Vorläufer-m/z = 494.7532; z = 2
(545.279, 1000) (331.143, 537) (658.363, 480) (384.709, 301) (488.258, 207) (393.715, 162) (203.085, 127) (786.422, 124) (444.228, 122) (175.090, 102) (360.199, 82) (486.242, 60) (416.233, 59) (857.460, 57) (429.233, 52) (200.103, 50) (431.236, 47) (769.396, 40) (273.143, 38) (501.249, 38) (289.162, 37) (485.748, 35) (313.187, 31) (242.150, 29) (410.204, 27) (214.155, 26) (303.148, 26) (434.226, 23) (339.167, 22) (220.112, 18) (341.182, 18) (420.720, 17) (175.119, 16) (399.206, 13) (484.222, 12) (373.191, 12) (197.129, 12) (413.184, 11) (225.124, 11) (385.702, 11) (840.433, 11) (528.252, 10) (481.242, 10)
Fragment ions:
ion	m/z
y1	175.119
y2	289.162
y3	360.199
y4	431.236
y5	488.258
y6	545.279
y6++	273.143
y7	658.363
y8	786.422
y8++	393.715
y9	857.460
y9++	429.233
b2	203.085
b3	331.143
b4	444.228
b5	501.249
y6-NH3	528.252
y8-NH3	769.396
y9-NH3	840.433
y9-NH3++	420.720
b5-NH3	484.222
a2	175.090
a3	303.148
a4	416.233
precursor-H2O++	485.748
precursor-NH3++	486.242
int(AQ)	200.103
int(QL-CO)	214.155
int(QL)	242.150
int(AQL)	313.187
Matches:
* MAQLGGAANR (99%)
PTMs: none
Monoisotopic mass: 987.4920 Da
Mass error: -0.2 ppm
Matched intensity: 88%
Cleavages seen: 9 of 9
Stretches of unproven order: none

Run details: The sample: run type: standard. The fragmentation method was HCD. The sample consists of synthetic peptides.